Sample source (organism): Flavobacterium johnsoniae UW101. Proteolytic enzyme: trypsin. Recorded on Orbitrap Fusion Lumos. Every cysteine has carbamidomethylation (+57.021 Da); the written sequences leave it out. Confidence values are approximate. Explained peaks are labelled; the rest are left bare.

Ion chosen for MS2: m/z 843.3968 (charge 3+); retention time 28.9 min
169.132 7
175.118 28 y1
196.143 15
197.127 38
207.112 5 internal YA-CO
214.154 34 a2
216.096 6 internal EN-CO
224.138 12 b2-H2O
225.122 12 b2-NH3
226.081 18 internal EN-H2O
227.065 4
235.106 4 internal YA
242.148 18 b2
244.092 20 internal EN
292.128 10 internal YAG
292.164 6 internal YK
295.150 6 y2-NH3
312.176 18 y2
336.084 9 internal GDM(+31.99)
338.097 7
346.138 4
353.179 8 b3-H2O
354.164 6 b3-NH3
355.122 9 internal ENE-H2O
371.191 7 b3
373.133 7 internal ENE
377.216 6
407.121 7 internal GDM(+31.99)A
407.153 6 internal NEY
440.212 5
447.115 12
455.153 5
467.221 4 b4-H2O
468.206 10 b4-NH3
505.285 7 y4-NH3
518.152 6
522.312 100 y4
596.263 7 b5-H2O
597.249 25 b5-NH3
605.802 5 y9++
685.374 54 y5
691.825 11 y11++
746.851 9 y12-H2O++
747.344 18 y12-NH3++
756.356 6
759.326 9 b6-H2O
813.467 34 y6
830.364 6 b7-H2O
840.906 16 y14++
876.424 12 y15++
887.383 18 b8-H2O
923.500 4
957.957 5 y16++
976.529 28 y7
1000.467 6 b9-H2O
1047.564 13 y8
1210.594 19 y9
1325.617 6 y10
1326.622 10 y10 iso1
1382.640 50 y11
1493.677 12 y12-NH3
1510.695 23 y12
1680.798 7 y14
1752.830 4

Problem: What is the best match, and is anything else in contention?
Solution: QLENEYAGIQGDM(+31.99)AYKYPIHR
Reliability: high

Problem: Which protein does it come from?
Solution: Aspartate-semialdehyde dehydrogenase (asd, A5FKA9), residues 165 to 185.

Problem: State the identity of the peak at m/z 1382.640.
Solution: Peak m/z 1382.640 -> y11: the last 11 residues (GDMAYKYPIHR), charge 1+.

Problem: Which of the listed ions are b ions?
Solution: b2 and b3.

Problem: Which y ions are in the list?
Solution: y1, y2, y4, y5, y6, y7, y8, y9, y10, y11, y12, y14, y15 and y16.